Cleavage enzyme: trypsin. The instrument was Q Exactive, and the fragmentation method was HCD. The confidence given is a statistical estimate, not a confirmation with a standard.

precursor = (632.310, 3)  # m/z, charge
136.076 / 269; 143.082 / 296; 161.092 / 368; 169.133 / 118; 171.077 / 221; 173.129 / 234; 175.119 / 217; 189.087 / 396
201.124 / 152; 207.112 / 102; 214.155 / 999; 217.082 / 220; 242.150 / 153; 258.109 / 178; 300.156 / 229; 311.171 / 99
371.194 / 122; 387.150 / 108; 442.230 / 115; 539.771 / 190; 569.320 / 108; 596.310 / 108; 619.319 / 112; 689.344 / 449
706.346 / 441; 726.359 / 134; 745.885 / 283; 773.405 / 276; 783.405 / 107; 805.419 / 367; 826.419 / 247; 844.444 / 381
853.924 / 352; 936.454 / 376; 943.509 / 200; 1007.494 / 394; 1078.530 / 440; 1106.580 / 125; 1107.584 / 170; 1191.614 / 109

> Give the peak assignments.
- y1 +R, 175.119
- y5, 619.319
- y6 +S, 706.346
- y7 +V, 805.419
- y8 +M, 936.454
- y9 +A, 1007.494
- y10 +A, 1078.530
- y10(2+), 539.771
- y11 +L, 1191.614
- y11(2+), 596.310
- y13(2+) +DA, 689.344
- y14(2+) +I, 745.885
- y16(2+) +SE, 853.924
- b2 +ST, 189.087
- b2-18, 171.077
- b3-18, 258.109
- b4-18, 387.150
- a2, 161.092
- AA internal, 143.082
- SE internal, 217.082
- IDA internal, 300.156
- DALA internal, 371.194

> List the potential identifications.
{"STSEIDALAAMVSDSNKR": "99%"}

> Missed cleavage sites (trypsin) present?
Number missed: 1, directly after K17.

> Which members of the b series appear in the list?
b2.

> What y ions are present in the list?
y1, y5, y6, y7, y8, y9, y10, y11, y13, y14 and y16.